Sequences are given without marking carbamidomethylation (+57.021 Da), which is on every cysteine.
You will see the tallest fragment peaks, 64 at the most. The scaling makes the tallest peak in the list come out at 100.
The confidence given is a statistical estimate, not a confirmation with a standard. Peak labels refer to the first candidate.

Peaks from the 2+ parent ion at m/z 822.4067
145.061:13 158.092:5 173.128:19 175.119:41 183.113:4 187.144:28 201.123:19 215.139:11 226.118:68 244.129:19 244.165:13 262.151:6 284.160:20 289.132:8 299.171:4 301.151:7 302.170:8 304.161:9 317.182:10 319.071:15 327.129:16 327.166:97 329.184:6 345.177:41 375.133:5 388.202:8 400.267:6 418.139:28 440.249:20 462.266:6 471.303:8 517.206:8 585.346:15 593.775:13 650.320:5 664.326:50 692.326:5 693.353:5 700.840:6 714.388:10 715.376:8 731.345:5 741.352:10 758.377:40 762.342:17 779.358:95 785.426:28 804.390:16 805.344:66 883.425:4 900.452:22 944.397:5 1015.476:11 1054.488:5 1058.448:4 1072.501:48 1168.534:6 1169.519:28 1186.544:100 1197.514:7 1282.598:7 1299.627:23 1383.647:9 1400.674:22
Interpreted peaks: 145.061: b1+ | 173.128: int. VT-CO | 183.113: int. VT-H2O | 187.144: int. TI-CO | 201.123: int. VT | 215.139: int. TI | 226.118: b2-H2O+ | 244.129: b2+ | 244.165: y2+ | 317.182: a3+ | 327.166: b3-H2O+ | 329.184: int. TIN | 345.177: b3+ | 400.267: y3+ | 440.249: b4-H2O+ | 471.303: y4+ | 585.346: y5+ | 593.775: y11++ | 650.320: y12++ | 692.326: y13-NH3++ | 700.840: y13++ | 714.388: y6+ | 785.426: y7+ | 883.425: y8-NH3+ | 900.452: y8+ | 1015.476: y9+ | 1054.488: y10-H2O+ | 1072.501: y10+ | 1168.534: y11-H2O+ | 1169.519: y11-NH3+ | 1186.544: y11+ | 1282.598: y12-NH3+ | 1299.627: y12+ | 1383.647: y13-NH3+ | 1400.674: y13+
Hits:
1) [+43.0058]-TVTINGDDAENARPK (very strong)
Modified residues: carbamylation on the N-terminus | Monoisotopic mass: 1642.7911 Da | Intensity explained: 59% | From protein: ADP-sugar pyrophosphatase (NUDT5, Q9UKK9) | Position in protein: 145-159 | Species: Homo sapiens | Observed mass: 1642.799 Da | Stretches of unproven order: P14-K15

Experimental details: Sample organism: Homo sapiens. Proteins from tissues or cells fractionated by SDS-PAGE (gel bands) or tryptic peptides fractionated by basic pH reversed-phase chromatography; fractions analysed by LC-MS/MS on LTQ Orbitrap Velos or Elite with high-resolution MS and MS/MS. Sample details: clinical group: histologically normal; time: adult; material: monocytes; extract: basic reversed-phase peptide fractionation; method: basic reversed-phase fractionation, LTQ Orbitrap Elite; fraction: 12. These are HCD spectra.